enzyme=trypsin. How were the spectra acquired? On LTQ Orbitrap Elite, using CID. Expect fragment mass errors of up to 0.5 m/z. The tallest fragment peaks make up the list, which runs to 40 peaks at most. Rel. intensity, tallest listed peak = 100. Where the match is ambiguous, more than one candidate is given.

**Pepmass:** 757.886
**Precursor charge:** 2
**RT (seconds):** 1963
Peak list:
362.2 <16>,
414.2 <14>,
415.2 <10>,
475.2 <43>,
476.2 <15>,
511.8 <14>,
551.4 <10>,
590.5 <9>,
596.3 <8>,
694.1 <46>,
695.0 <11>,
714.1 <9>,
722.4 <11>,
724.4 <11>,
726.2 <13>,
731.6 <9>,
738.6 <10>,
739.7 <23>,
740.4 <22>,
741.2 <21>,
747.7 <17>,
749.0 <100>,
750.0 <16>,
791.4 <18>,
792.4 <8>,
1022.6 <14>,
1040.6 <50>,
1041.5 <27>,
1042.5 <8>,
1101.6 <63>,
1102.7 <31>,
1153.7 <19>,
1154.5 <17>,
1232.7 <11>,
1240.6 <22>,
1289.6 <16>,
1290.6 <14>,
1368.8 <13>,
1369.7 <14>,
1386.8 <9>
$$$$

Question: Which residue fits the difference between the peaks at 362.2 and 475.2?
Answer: The residue mass of leucine or isoleucine (L/I) is 113.1, which matches the gap of 113.0.

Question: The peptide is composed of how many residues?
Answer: Its length is 14 residues.

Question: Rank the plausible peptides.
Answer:
1) KPGMPNVSNDLSQK 99%

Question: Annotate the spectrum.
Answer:
| m/z | ion |
|---|---|
| 362.2 | y3 |
| 414.2 | b4 |
| 475.2 | y4 |
| 476.2 | y4 isotope |
| 551.4 | y10^2+ |
| 590.5 | y5 |
| 694.1 | y13^2+ |
| 724.4 | b7 |
| 749.0 | p-H2O^2+ |
| 791.4 | y7 |
| 792.4 | y7 isotope |
| 1022.6 | b10-H2O |
| 1040.6 | b10 |
| 1041.5 | b10 isotope |
| 1101.6 | y10 |
| 1102.7 | y10 isotope |
| 1153.7 | b11 |
| 1154.5 | b11 isotope |
| 1232.7 | y11 |
| 1240.6 | b12 |
| 1289.6 | y12 |
| 1290.6 | y12 isotope |
| 1368.8 | b13 |
| 1369.7 | y13-NH3 |
| 1386.8 | y13 |